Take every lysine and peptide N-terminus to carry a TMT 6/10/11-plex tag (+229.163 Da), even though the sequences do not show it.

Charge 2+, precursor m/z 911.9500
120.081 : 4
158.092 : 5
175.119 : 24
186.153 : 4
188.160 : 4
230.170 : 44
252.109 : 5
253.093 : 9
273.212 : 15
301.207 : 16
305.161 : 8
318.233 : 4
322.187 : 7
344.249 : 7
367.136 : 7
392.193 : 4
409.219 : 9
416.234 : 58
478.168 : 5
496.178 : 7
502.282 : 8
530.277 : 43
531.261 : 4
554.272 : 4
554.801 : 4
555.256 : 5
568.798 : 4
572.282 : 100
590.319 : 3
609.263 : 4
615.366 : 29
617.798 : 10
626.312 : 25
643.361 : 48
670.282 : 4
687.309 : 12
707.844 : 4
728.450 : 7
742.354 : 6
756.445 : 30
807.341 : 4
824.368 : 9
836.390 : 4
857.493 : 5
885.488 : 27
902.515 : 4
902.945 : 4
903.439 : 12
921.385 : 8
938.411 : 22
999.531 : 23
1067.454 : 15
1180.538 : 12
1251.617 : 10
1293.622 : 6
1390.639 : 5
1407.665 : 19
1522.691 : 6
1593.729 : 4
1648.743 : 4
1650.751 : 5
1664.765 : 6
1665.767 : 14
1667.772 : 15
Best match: ADNLIENHDYSFR (high)
Formula: C77[13C]4H120N21[15N]O26 | Precursor error: +0.3 ppm | Cleavages seen: 12 of 12 | Protein match: Bent, isoform F (bt, D1YSG0) | Location: 5430-5442 | Taxon: Drosophila melanogaster
Ion assignments: imm. F (120.081), y1-NH3 (158.092), y1 (175.119), whole tag (230.170), internal NH (252.109), internal HD (253.093), a1 (273.212), b1 (301.207), y2-NH3 (305.161), y2 (322.187), internal NHD (367.136), y3-NH3 (392.193), y3 (409.219), b2 (416.234), internal ENHD (496.178), a3 (502.282), b3 (530.277), y4-H2O (554.272), y4-NH3 (555.256), b8++ (568.798), y4 (572.282), a4 (615.366), b9-NH3++ (617.798), b9++ (626.312), b4 (643.361), y5-NH3 (670.282), y5 (687.309), b10++ (707.844), a5 (728.450), b11-H2O++ (742.354), b5 (756.445), y6-NH3 (807.341), y6 (824.368), a6 (857.493), b6 (885.488), p-H2O++ (902.945), p-NH3++ (903.439), y7-NH3 (921.385), y7 (938.411), b7 (999.531), y8 (1067.454), y9 (1180.538), b9 (1251.617), y10 (1293.622), y11-NH3 (1390.639), y11 (1407.665), y12 (1522.691)

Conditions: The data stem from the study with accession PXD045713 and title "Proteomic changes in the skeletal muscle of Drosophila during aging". The origin of the sample is Drosophila melanogaster. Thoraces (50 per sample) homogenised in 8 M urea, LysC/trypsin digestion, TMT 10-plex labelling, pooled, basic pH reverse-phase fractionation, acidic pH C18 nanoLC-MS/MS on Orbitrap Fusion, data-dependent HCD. The peptides result from digestion with trypsin. Acquired on Orbitrap Fusion with HCD.